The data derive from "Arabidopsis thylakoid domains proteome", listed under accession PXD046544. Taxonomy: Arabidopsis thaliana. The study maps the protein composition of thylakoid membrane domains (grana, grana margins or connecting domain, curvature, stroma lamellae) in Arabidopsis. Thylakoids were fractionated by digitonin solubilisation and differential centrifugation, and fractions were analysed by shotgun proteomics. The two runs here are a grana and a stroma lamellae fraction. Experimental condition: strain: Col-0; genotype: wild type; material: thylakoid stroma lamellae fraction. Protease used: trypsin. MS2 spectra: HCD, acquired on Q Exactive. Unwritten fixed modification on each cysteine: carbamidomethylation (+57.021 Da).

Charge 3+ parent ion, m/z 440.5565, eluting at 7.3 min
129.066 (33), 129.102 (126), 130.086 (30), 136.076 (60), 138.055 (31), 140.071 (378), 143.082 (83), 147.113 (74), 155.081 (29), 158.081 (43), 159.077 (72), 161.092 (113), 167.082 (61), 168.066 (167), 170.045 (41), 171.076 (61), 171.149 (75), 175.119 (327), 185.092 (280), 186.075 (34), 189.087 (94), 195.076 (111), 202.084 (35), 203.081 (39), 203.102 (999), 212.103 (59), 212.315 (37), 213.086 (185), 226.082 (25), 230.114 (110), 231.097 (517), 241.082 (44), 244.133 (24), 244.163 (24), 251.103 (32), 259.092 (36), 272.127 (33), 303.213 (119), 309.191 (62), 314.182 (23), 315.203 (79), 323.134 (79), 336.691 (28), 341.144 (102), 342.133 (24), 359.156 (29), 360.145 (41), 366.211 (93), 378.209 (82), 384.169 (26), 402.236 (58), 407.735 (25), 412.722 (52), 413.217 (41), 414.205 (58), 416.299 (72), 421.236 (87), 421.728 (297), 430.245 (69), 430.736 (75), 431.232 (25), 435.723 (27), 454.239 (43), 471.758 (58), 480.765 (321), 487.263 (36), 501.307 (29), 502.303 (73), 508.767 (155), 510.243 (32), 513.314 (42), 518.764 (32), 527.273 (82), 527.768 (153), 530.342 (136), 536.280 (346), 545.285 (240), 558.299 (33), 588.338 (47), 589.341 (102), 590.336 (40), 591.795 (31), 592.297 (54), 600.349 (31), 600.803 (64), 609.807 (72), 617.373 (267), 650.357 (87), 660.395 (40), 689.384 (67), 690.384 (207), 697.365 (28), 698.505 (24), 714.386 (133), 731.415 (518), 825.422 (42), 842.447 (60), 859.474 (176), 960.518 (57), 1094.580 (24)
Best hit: TEETQNSNLKR
Confidence: high
PTMs: none; Precursor mass error: -0.0 ppm; Cleavages seen: 10 of 10; From protein: RRM domain-containing protein (AXX17_At2g31980, A0A178W0G5); Protein's organism: Arabidopsis thaliana; Precursor neutral mass: 1318.648 Da; Stretches of unproven order: none
Labelled peaks: 175.12 (y1); 303.21 (y2); 416.30 (y3); 530.34 (y4); 617.37 (y5); 309.19 (y5^2); 731.42 (y6); 366.21 (y6^2); 859.47 (y7); 430.25 (y7^2); 960.52 (y8); 480.77 (y8^2); 545.29 (y9^2); 609.81 (y10^2); 231.10 (b2); 513.31 (y4-NH3); 600.35 (y5-NH3); 714.39 (y6-NH3); 842.45 (y7-NH3); 421.24 (y7-H2O^2); 421.73 (y7-NH3^2); 471.76 (y8-H2O^2); 536.28 (y9-H2O^2); 600.80 (y10-H2O^2); 213.09 (b2-H2O); 342.13 (b3-H2O); 203.10 (a2); 202.08 (NS internal); 212.10 (TQ-H2O internal); 230.11 (TQ internal); 241.08 (EE-H2O internal); 259.09 (EE internal); 341.14 (ETQ-H2O internal); 359.16 (ETQ internal)